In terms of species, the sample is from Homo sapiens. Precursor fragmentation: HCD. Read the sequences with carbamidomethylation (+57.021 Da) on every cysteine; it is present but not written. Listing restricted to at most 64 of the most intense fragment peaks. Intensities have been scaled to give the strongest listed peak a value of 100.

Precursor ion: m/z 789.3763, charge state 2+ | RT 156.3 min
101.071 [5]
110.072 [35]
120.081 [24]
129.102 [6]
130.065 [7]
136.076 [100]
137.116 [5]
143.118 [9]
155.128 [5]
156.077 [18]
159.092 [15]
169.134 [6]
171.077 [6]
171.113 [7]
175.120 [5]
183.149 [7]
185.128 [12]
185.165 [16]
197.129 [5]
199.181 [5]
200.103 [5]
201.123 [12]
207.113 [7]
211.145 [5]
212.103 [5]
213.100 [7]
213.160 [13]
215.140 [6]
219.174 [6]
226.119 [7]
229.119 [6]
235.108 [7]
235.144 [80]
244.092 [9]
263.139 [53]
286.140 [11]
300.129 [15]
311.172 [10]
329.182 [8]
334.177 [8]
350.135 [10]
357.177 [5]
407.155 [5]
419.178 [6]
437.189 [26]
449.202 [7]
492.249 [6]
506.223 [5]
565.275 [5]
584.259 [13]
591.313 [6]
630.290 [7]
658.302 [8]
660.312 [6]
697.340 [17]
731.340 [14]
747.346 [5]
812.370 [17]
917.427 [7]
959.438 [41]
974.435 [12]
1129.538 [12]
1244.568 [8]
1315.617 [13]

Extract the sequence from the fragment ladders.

The precursor, m/z 789.3763 with charge state 2+, has neutral mass 1576.738 Da.

y ladder, starting at 19.018 for water plus a proton, read from the C-terminus:
y1 156.077: +137.059 = H
y2 213.100: +57.023 = G
y3 300.129: +87.029 = S
y4 437.189: +137.060 = H
y5 584.259: +147.070 = F
y6 697.340: +113.081 = L/I
y7 812.370: +115.030 = D
y8 959.438: +147.068 = F
y10 1129.538: +170.100 = a gap (could be A + V, or G + L/I, in either order)
y11 1244.568: +115.030 = D
y12 1315.617: +71.049 = A
Step from the last y ion to MH+: 262.13 = a gap (could be V + Y, in either order)

Reading the b ions from the N-terminus, with a proton (1.007) as the start:
b2 263.139: +262.132 = a gap (could be V + Y, in either order)
b3 334.177: +71.038 = A
b4 449.202: +115.025 = D
b5 506.223: +57.021 = G

Joining the ladders at b 506.223 and y 959.438: 113.09 = L/I

Reading, N- to C-terminus: (262.132 Da)ADGLFDLFHSGH (unresolved stretches are given as masses). Mass does not tell L from I, so L stands for either.

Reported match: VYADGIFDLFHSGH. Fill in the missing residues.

262.132 = VY (calculated 262.132)
The peptide's calculated mass is 1576.731 Da.

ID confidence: almost certain, 99%
Fragment ions:
y1+	156.077
y2+	213.100
y3+	300.129
y4+	437.189
y5+	584.259
y6+	697.340
y7+	812.370
y8+	959.438
y10+	1129.538
y10++	565.275
y11+	1244.568
y12+	1315.617
y12++	658.302
b2+	263.139
b3+	334.177
b4+	449.202
b5+	506.223
y4-H2O+	419.178
a2+	235.144
internal GI-CO	143.118
internal GI	171.113
internal DL-CO	201.123
internal YA-CO	207.113
internal DL	229.119
internal YA	235.108
internal ADG	244.092
internal DGI	286.140
internal YAD	350.135
internal ADGI	357.177
internal YADG	407.155
immonium H	110.072
immonium F	120.081
immonium Y	136.076